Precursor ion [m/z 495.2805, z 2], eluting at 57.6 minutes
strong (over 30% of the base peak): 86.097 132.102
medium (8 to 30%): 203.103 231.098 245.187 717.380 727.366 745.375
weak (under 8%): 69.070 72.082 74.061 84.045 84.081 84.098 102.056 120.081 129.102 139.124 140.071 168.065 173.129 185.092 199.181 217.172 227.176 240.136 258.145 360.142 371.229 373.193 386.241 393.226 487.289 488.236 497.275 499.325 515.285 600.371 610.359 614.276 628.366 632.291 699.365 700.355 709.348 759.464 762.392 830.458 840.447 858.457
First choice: TEEKGSILI
Match confidence: high, 99%
Modifications: none; Formula: C43H76N10O16; Calculated monoisotopic mass: 988.5441 Da; From protein: Interleukin-12 receptor subunit beta-2 (IL12RB2, Q99665); Residues: 531-539; Neutral mass: 988.546 Da
Assigned peaks:
a1+: 74.061
immonium E-H2O: 84.045
immonium K-NH3: 84.081
immonium L/I: 86.097
immonium E: 102.056
y1+: 132.102
a2+: 203.103
y2-H2O+: 227.176
b2+: 231.098
internal EK-H2O: 240.136
y2+: 245.187
internal EK: 258.145
b3+: 360.142
y7-H2O++: 371.229
b7++: 373.193
internal KGSI: 386.241
b4+: 488.236
b6-H2O+: 614.276
b6+: 632.291
a7+: 717.380
b7-H2O+: 727.366
b7+: 745.375
y7+: 759.464
a8+: 830.458
b8-H2O+: 840.447
b8+: 858.457

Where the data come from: Sample source (organism): Homo sapiens. Recorded for this sample: extract: MHC class I immunoprecipitated peptides. Protease digestion: not performed. Which instrument? orbitrap.